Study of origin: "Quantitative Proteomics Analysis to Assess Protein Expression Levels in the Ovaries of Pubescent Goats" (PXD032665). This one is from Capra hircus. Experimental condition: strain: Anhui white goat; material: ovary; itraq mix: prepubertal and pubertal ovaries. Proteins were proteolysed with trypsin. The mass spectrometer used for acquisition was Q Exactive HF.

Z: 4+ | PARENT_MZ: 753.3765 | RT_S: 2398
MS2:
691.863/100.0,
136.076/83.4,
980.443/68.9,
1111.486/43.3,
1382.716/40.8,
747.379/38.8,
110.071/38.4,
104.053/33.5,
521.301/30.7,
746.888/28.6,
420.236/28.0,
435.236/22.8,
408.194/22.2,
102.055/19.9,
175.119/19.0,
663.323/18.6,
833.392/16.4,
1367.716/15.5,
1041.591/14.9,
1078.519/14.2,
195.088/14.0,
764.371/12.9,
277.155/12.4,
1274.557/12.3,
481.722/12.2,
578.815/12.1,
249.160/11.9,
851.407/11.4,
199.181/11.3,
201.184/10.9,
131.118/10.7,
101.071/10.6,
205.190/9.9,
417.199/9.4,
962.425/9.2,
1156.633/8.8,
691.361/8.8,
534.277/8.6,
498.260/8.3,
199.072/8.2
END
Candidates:
1. (+304.21)-N(+0.98)GGETSEMYLIQPEDSSK(+304.21)PYR	99%
Chemical formula: C116[13C]14H204N32[15N]2O45S | Share of listed intensity explained: 81% | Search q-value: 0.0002 | Taxon: Capra hircus | Order not shown by the fragments: L10-Q12, P13-E14, S16-K18, P19-Y20
Ion assignments: 101.071: Imm-Q; 102.055: Imm-E; 104.053: Imm-M; 136.076: Imm-Y; 175.119: y1+; 249.160: int(YL-CO); 277.155: int(YL); 408.194: int(MYL); 420.236: b1+; 435.236: y3+; 521.301: y6++; 534.277: b3+; 578.815: y7++; 663.323: b4+; 691.863: y9++; 746.888: y10-H2O++; 747.379: y10-NH3++; 764.371: b5+; 833.392: b6-H2O+; 851.407: b6+; 962.425: b7-H2O+; 980.443: b7+; 1041.591: y6+; 1111.486: b8+; 1156.633: y7+; 1274.557: b9+; 1382.716: y9+